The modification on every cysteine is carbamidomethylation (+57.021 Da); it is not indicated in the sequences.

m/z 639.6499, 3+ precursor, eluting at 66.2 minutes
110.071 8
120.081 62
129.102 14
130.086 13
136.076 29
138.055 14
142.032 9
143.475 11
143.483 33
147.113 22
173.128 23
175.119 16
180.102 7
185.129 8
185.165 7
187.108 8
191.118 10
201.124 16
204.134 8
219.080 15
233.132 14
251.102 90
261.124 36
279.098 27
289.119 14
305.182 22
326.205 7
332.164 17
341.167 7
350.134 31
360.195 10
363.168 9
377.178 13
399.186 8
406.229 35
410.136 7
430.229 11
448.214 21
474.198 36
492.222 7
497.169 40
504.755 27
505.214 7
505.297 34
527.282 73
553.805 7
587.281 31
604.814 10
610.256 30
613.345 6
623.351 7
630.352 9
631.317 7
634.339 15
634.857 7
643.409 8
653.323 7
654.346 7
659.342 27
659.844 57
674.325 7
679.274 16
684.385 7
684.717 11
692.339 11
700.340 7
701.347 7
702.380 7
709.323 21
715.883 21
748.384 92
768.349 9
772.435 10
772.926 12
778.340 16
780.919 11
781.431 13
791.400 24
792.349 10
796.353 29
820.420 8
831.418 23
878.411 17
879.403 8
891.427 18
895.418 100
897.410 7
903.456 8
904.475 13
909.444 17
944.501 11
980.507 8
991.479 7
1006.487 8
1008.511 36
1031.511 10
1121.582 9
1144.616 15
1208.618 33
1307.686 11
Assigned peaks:
129.10: y1-H2O
130.09: y1-NH3
136.08: imm(Y)
147.11: y1
187.11: VS internal
201.12: y2-NH3
219.08: AM[Oxidation] internal
251.10: a2
279.10: b2
305.18: y3
332.16: AM[Oxidation]I internal
350.13: b3
360.20: M[Oxidation]IV internal
406.23: y4
448.21: y8^2
497.17: b4
504.76: y9^2
505.30: y5
604.81: y11^2
610.26: b5
634.34: y6
654.35: y12^2
702.38: y13-NH3^2
709.32: b6
748.38: y7
778.34: b7-H2O
796.35: b7
831.42: y8-CH4SO
891.43: b8-H2O
895.42: y8
909.44: b8
944.50: y9-CH4SO
991.48: y9-NH3
1008.51: y9
1121.58: y10
1144.62: y11-CH4SO
1208.62: y11
1307.69: y12
Candidate: DYAM[Oxidation]IVSLLM[Oxidation]NEVTSAK (high, 99%)
Elemental formula: C82H137N19O29S2
Calculated monoisotopic mass: 1915.9271 Da
Precursor mass error: +0.4 ppm
Protein: Chromosome condensation protein dpy-27 (dpy-27, P48996)
Taxon: Caenorhabditis elegans
Precursor neutral mass: 1915.928 Da
Order not fixed by the main ion series: D1-Y2, S15-A16

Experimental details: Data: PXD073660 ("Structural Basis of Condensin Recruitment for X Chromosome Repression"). This one is from Caenorhabditis elegans. Sample conditions: treatment: BS3 cross-linking; dose: 0.5 mM BS3; extract: in-gel trypsin digest of cross-linked bands. The proteins underwent trypsin digestion. Measured on Orbitrap Ascend.